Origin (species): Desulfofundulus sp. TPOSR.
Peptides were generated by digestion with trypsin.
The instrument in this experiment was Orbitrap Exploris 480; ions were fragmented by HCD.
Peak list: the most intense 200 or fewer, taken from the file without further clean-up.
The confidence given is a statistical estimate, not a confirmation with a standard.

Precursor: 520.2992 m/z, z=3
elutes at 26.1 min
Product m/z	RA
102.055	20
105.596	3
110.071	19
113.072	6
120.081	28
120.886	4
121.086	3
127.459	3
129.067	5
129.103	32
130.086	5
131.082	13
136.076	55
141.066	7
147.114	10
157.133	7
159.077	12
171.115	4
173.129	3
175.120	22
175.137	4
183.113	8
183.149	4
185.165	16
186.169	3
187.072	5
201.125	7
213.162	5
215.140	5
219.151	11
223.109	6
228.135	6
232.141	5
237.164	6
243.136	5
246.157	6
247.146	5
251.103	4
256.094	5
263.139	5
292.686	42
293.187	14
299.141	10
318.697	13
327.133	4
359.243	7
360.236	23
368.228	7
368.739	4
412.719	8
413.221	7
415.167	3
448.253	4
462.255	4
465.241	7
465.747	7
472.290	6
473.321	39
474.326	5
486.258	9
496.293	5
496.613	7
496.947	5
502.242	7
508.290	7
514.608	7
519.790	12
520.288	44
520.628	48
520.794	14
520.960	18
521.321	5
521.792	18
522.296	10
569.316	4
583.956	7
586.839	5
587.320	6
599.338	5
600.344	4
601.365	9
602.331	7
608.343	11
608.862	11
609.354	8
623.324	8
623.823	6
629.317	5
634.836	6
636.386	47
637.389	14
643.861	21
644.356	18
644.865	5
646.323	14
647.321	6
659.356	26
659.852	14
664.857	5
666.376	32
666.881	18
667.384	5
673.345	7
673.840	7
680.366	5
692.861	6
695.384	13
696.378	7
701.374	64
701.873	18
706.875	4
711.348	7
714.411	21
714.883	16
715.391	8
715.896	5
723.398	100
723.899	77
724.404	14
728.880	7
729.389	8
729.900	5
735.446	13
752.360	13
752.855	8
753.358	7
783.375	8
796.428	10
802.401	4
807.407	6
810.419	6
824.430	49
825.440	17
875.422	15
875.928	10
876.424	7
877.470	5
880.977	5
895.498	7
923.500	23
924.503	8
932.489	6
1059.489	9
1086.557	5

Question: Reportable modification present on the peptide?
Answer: No modification to report.

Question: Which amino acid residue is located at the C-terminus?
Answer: Lysine, i.e. K.

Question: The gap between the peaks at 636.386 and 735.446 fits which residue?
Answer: The separation is 99.060, consistent with valine (V) at residue mass 99.068.

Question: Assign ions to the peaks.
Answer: 102.06 (immonium E); 129.10 (y1-H2O); 130.09 (y1-NH3); 136.08 (immonium Y); 147.11 (y1); 228.14 (b2); 237.16 (y4^2); 318.70 (y5^2); 360.24 (y3); 368.23 (y6^2); 412.72 (b7^2); 413.22 (b7^2 isotope); 462.26 (b8^2); 473.32 (y4); 474.33 (y4 isotope); 608.86 (y10^2); 636.39 (y5); 637.39 (y5 isotope); 666.38 (y11^2); 666.88 (y11^2 isotope); 667.38 (y11^2 2nd isotope); 695.38 (b6); 714.88 (y12-NH3^2); 715.39 (y12-NH3^2 isotope); 715.90 (y12-NH3^2 2nd isotope); 723.40 (y12^2); 723.90 (y12^2 isotope); 724.40 (y12^2 2nd isotope); 735.45 (y6); 796.43 (a7); 807.41 (b7-NH3); 824.43 (b7); 825.44 (b7 isotope); 895.50 (a8); 923.50 (b8); 924.50 (b8 isotope); 1086.56 (b9)

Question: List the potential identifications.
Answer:
1. INDRPVEVYLGRK: 99%

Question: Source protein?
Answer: Small ribosomal subunit protein uS9 (rpsI, A0A1M6GB14, Desulfofundulus thermosubterraneus), residues 30 to 42.

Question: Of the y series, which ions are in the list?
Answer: y1, y3, y4, y5, y6, y10, y11 and y12.